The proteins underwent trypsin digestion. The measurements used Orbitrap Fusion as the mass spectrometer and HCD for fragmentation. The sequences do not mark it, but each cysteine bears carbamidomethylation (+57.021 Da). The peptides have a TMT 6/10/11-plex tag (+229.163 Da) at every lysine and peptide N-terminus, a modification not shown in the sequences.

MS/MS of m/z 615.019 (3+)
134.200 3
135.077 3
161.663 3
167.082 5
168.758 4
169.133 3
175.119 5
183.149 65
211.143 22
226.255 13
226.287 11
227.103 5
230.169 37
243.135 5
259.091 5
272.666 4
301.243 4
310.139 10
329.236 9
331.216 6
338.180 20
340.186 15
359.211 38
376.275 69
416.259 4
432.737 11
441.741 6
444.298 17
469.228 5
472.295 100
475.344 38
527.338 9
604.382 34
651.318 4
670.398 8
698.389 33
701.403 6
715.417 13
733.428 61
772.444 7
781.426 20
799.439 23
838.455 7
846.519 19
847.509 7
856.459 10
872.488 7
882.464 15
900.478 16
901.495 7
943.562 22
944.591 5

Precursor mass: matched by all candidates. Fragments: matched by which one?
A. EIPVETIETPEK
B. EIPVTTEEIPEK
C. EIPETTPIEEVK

Option: C; peptide: EIPETTPIEEVK. Matched b and y ion counts: 3 for A, 3 for B and 11 for C.

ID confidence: 99%
Fragment matches: internal-IP-CO at 183.149 | internal-IP at 211.143 | internal-PE at 227.103 | cleaved tag at 230.169 | internal-IE at 243.135 | internal-EE at 259.091 | a1 at 331.216 | internal-IPE at 340.186 | b1 at 359.211 | y1 at 376.275 | a2 at 444.298 | internal-PIEE at 469.228 | b2 at 472.295 | y2 at 475.344 | y3 at 604.382 | a4 at 670.398 | b4 at 698.389 | y4-H2O at 715.417 | y4 at 733.428 | b5-H2O at 781.426 | b5 at 799.439 | y5 at 846.519 | a6 at 872.488 | b6-H2O at 882.464 | b6 at 900.478 | y6 at 943.562